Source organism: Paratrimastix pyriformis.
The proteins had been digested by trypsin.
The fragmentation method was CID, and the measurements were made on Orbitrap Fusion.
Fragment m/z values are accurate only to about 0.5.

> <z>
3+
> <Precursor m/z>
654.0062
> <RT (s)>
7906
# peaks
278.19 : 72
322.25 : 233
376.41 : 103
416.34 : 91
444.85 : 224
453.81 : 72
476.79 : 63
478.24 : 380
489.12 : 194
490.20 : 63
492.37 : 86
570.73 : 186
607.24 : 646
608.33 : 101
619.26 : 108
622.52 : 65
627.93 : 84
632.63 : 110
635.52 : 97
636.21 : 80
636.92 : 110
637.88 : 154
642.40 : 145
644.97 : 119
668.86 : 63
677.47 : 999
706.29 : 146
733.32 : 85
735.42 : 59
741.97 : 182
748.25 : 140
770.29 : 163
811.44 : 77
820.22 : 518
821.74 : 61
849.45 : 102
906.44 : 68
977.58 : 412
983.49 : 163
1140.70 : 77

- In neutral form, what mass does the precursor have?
  Mass (neutral) 1958.997 Da, computed as (m/z − 1.00728) × 3.

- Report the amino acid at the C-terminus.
  It is arginine (R).

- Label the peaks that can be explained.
  322.25	y2
453.81	b6++
478.24	y4
489.12	b7++
492.37	y8++
570.73	b8++
607.24	y5
608.33	y5 iso1
619.26	b3
627.93	b9++
677.47	b10++
706.29	y6
741.97	b11++
748.25	b4
770.29	b12++
820.22	b13++ or y7
849.45	b5
906.44	b6
977.58	b7
983.49	y8
1140.70	b8

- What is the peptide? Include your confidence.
  [+229.1629]-FLEETGAYNVEGVFR (near certain, 99%)

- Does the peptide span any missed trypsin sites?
  Zero missed sites.

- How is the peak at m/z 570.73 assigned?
  Peak at m/z 570.73, assigned b8++: the first 8 residues (FLEETGAY), charge 2+.

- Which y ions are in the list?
  y2, y4, y5, y6 and y8.

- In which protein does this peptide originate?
  Rho GTPase-activating protein 17 (PAPYR_1046, A0ABQ8UU91), residues 37 to 51.